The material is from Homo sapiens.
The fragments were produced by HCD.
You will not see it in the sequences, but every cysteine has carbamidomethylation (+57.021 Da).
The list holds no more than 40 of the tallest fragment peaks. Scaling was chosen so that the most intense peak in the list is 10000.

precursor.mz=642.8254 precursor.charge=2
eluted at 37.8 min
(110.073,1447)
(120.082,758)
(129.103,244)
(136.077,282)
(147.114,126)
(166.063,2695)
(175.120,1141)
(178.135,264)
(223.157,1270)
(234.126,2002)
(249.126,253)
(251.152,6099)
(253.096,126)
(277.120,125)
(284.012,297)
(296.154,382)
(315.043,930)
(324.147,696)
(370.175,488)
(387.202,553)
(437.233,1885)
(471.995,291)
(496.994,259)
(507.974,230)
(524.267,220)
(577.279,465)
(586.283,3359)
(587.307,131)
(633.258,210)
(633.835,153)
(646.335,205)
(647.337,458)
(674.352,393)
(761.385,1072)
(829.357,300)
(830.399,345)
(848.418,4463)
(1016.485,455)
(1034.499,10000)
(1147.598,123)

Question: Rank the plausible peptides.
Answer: IHWSSSSLPDR
Confidence: almost certain

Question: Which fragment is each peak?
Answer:
mz,ion
175.120,y1 +R
387.202,y3 +PD
674.352,y6 +SSL
761.385,y7 +S
848.418,y8 +S
1034.499,y9 +W
586.283,y10++ +H
251.152,b2 +IH
437.233,b3 +W
524.267,b4 +S
370.175,y3-NH3
830.399,y8-H2O
1016.485,y9-H2O
577.279,y10-H2O++
223.157,a2
296.154,int. HW-CO
324.147,int. HW
110.073,Imm-H

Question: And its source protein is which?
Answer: Retinoic acid early transcript 1E (RAET1E, Q8TD07), residues 216 to 226.

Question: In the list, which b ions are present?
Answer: b2, b3 and b4.

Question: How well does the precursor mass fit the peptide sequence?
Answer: The error is +8.1 ppm, given a calculated m/z of 642.8202.